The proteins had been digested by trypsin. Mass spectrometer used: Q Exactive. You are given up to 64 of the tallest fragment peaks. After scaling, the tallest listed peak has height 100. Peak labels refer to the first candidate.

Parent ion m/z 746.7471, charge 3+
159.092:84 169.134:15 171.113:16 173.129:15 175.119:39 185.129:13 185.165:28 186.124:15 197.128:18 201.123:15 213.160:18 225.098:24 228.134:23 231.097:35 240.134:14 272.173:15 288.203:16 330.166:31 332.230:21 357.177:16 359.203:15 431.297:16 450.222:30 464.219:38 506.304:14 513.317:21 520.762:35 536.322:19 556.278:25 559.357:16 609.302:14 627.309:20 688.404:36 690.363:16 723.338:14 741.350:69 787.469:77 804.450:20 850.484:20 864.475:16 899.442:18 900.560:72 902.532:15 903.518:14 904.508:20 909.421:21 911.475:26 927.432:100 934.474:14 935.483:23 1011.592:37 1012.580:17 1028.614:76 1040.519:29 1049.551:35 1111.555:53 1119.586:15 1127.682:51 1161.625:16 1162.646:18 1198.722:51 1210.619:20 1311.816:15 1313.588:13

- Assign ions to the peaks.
  y3 (332.230), y4 (431.297), y5 (559.357), y6 (688.404), y7 (787.469), y8 (900.560), y9 (1028.614), y10 (1127.682), y11 (1198.722), y12 (1311.816), b2 (225.098), b6 (627.309), b8 (741.350), b9 (927.432), b9^2 (464.219), b10 (1040.519), b10^2 (520.762), b11 (1111.555), b11^2 (556.278), b12 (1210.619), y9-17 (1011.592), y9-17^2 (506.304), b6-18 (609.302), b8-18 (723.338), b9-18 (909.421), a9 (899.442), int. IG (171.113), int. LA (185.129), int. IV-28 (185.165), int. GK (186.124), int. IV (213.160), int. VQ (228.134), int. VEQ (357.177), imm. W (159.092)

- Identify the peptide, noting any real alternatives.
  HSTSTIGGWLAVQIVEQVGKK (confident, 99%)